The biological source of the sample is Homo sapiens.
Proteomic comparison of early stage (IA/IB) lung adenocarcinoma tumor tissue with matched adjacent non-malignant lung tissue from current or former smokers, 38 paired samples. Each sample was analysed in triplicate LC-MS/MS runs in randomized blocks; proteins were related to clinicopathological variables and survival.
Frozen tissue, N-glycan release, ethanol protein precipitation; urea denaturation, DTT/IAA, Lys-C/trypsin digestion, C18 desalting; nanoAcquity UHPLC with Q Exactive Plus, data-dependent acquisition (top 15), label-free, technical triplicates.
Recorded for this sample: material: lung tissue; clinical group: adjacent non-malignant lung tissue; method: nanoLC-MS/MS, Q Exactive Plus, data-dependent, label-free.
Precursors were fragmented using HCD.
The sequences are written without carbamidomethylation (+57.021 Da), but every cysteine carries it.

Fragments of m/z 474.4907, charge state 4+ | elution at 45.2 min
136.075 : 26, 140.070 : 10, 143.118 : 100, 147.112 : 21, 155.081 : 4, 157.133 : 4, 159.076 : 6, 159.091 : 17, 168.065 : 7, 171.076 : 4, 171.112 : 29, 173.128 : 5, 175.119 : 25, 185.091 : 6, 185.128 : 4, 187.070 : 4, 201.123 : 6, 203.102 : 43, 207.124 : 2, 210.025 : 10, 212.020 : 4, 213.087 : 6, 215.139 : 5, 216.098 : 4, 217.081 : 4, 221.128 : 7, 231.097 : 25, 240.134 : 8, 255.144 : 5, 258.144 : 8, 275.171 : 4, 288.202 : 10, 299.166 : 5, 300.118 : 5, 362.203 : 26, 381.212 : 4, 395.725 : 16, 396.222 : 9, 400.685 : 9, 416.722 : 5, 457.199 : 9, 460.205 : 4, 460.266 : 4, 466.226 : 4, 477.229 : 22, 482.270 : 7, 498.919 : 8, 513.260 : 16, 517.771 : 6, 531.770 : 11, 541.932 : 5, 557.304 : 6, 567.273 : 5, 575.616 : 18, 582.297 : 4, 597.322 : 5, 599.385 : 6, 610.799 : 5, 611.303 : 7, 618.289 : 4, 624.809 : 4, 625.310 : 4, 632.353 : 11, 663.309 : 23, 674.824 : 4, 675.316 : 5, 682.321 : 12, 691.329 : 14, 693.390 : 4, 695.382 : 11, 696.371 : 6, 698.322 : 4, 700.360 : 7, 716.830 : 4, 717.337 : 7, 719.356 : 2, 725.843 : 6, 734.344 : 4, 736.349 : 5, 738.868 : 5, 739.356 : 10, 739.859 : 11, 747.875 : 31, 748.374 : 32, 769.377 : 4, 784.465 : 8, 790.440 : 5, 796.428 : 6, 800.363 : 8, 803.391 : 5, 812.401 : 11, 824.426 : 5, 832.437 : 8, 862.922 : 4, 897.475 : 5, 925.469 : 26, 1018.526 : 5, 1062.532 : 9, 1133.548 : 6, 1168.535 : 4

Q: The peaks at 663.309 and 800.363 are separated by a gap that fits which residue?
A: A residue mass of 137.059, that of histidine (H), matches the observed gap of 137.054.

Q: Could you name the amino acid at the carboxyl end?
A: Lysine [K].

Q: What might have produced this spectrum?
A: {"AVTELGRPAAEHWN(deam)SQK": "confident"}

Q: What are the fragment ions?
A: {"a2": 143.118, "y13^2+ isotope": 748.374, "y13^2+": 747.875, "b2": 171.112, "y3": 362.203, "y5": 663.309, "y4": 477.229, "y1": 147.112, "y15^3+": 575.616, "Imm-W": 159.091, "y12^2+": 691.329, "y12-H2O^2+": 682.321, "y13-NH3^2+ isotope": 739.859, "y14^2+": 812.401, "y13-NH3^2+": 739.356, "y6^2+": 400.685, "y13^3+": 498.919, "y6": 800.363, "internal PAA": 240.134, "y2-NH3": 258.144, "y14^3+": 541.932, "y13-H2O^2+": 738.868, "y14-H2O^2+": 803.391, "y10": 1168.535, "y2": 275.171, "y15^2+": 862.922, "y4-NH3": 460.205}

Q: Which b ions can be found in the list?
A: b2.